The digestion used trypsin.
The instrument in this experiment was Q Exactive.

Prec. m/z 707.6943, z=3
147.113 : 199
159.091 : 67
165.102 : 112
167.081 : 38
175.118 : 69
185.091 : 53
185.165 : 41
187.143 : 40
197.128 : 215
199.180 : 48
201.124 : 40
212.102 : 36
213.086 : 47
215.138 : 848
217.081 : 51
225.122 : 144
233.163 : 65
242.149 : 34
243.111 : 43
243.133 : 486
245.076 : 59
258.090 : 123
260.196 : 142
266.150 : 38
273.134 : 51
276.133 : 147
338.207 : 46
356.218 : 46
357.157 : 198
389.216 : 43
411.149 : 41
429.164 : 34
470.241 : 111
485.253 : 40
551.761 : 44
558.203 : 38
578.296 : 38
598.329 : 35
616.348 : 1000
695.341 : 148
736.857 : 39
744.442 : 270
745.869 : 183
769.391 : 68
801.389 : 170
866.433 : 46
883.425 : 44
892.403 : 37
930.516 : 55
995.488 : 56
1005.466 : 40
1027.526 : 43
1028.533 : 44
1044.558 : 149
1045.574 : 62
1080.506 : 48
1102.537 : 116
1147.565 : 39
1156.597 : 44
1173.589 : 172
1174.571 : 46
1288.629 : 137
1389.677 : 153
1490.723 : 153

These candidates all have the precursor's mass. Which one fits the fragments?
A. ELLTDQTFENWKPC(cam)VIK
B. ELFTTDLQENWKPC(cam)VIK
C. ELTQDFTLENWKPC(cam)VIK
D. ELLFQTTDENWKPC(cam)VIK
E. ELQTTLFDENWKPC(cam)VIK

ELLFQTTDENWKPC(cam)VIK, candidate D. b and y ions matched to peaks: 11 for A, 9 for B, 8 for C, 15 for D and 9 for E.

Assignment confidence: 99%
What each peak is:
y5	616.348
a2	215.138
b2	243.133
y6	744.442
y1	147.113
int PC(cam)V	357.157
y12^2+	745.869
y9	1173.589
y13-NH3^2+	801.389
y12	1490.723
y11	1389.677
y8	1044.558
y11^2+	695.341
int FQ	276.133
b2-H2O	225.122
y2	260.196
y10	1288.629
int PC(cam)	258.090
int PC(cam)VI	470.241
imm(W)	159.091
int DE	245.076
y7	930.516
int TD	217.081
b3-H2O	338.207
b3	356.218
y8-NH3 M+1	1028.533
y14^2+	883.425
int LFQ	389.216
y8-NH3	1027.526
int KPC(cam)V	485.253
y12-H2O^2+	736.857
y9-H2O^2+	578.296